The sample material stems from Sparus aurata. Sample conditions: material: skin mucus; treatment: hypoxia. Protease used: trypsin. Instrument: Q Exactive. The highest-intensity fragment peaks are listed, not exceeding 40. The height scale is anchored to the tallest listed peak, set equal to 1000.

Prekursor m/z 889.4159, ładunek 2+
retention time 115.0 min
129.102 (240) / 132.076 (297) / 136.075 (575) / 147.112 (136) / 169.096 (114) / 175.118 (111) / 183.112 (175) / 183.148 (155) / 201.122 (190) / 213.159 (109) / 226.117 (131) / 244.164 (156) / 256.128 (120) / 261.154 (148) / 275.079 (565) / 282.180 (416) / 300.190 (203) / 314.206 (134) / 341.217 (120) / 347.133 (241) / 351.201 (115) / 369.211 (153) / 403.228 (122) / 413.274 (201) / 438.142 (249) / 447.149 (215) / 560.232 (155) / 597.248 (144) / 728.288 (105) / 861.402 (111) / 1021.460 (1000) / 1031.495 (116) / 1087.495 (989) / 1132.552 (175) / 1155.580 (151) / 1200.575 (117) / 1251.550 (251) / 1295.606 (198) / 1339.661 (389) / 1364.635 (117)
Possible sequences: {"DDFSLIPEGVNGTEER": "fairly confident"}
PTMs: none
Calculated monoisotopic mass: 1776.8166 Da
Share of listed intensity explained: 18%
Cleavages seen: 4 of 15
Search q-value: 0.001
Protein: Dihydropyrimidinase like 2b (DPYSL2, A0A671Z2J7)
Residues: 431-446
Species: Sparus aurata
Precursor neutral mass: 1776.817 Da
Explained peaks:
129.102 (240) (?) / 132.076 (297) (?) / 136.075 (575) (?) / 147.112 (136) (?) / 169.096 (114) (?) / 175.118 (111) (y1+) / 183.112 (175) (?) / 183.148 (155) (?) / 201.122 (190) (?) / 213.159 (109) (?) / 226.117 (131) (?) / 244.164 (156) (?) / 256.128 (120) (?) / 261.154 (148) (?) / 275.079 (565) (?) / 282.180 (416) (?) / 300.190 (203) (?) / 314.206 (134) (?) / 341.217 (120) (?) / 347.133 (241) (?) / 351.201 (115) (?) / 369.211 (153) (?) / 403.228 (122) (?) / 413.274 (201) (?) / 438.142 (249) (?) / 447.149 (215) (b4-H2O+) / 560.232 (155) (b5-H2O+) / 597.248 (144) (?) / 728.288 (105) (?) / 861.402 (111) (y8+) / 1021.460 (1000) (?) / 1031.495 (116) (?) / 1087.495 (989) (y10+) / 1132.552 (175) (?) / 1155.580 (151) (?) / 1200.575 (117) (y11+) / 1251.550 (251) (?) / 1295.606 (198) (?) / 1339.661 (389) (?) / 1364.635 (117) (?)
Apparently also in the isolation window: LPGTIYTAAEEVEAAGGK, 2+, precursor 888.96. Ions: 147.11 [y1+], 261.15 [y3+], 369.21 [b4+], 403.23 [y5+], 1031.50 [y11+], 1132.55 [y12+], 1295.61 [y13+]